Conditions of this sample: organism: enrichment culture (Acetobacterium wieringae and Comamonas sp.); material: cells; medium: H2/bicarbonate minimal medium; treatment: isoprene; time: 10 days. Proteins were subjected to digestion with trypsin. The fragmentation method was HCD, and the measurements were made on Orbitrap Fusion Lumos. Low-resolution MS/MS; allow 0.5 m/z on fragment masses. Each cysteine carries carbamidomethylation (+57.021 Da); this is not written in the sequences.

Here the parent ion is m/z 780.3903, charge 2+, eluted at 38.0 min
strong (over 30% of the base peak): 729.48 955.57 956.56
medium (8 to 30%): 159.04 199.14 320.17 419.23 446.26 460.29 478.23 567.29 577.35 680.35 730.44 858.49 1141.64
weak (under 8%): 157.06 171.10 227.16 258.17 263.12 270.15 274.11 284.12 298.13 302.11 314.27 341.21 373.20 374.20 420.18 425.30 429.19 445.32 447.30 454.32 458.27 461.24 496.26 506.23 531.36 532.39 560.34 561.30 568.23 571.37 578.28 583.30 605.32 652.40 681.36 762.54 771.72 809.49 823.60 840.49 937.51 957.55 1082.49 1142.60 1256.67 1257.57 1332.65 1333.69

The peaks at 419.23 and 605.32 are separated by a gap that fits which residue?
Delta = 186.09; match: tryptophan (W) (residue mass 186.08).

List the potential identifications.
  VGFDWPEPTAALEK [firm, 99%]

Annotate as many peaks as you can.
460.29 [y4], 531.36 [y5 +A], 729.48 [y7 +PT], 858.49 [y8 +E], 955.57 [y9 +P], 478.23 [y9^2], 1141.64 [y10 +W], 571.37 [y10^2], 157.06 [b2 +VG], 419.23 [b4 +FD], 605.32 [b5 +W], 258.17 [y2-H2O], 840.49 [y8-H2O], 937.51 [y9-H2O], 1082.49 [b10-H2O], 577.35 [a5], 159.04 [imm(W)], 420.18 [b4 iso1], 730.44 [y7 iso1], 956.56 [y9 iso1], 1142.60 [y10 iso1]

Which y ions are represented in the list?
y4, y5, y7, y8, y9 and y10.